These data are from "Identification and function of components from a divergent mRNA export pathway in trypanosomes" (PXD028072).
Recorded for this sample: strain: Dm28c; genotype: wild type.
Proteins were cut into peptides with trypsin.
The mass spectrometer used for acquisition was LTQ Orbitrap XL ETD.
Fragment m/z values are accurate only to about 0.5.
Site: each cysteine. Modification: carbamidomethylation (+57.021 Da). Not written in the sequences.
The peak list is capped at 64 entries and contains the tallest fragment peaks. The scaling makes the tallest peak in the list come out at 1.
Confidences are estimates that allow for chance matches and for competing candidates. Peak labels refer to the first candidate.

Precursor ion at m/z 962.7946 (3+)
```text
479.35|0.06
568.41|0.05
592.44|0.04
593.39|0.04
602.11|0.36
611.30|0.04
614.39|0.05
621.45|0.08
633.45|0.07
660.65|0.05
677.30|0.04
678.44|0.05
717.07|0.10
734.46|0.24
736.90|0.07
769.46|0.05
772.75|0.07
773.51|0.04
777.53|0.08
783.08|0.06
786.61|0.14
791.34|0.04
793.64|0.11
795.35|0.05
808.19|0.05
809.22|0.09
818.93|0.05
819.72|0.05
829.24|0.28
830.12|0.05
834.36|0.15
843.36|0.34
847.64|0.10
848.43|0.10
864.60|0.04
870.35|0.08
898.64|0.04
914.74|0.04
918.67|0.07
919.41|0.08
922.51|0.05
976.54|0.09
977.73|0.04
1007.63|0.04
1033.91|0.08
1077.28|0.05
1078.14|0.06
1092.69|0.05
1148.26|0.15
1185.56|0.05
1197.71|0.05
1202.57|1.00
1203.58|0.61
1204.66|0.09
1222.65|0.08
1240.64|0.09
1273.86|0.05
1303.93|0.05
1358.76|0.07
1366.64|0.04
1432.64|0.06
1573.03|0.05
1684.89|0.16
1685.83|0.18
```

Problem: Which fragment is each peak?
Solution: 568.41 is b11++, 592.44 is b5, 602.11 is y10++, 621.45 is y16-H2O+++, 633.45 is y5, 734.46 is b7 or y6, 793.64 is b15++, 834.36 is b16-H2O++ or b16-NH3++, 843.36 is b16++, 847.64 is y7, 976.54 is y8, 977.73 is y8 M+1, 1007.63 is b10, 1148.26 is y21++, 1202.57 is y10, 1203.58 is y10 M+1, 1358.76 is y12, 1684.89 is b16, 1685.83 is b16 M+1

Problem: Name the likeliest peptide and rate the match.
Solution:
- IPAYFAASGEKETYGVPEELTDDEVR (confidence 0.99)

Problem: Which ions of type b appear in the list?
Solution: b5, b10, b11, b15 and b16.

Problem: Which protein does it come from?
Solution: Prostaglandin F2alpha synthase (TCDM_00059, V5BT91), residues 144 to 169.

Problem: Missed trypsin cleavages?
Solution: missed=1; after K11.

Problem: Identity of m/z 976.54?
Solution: The signal at m/z 976.54 is annotated y8: the last 8 residues (ELTDDEVR), charge 1+.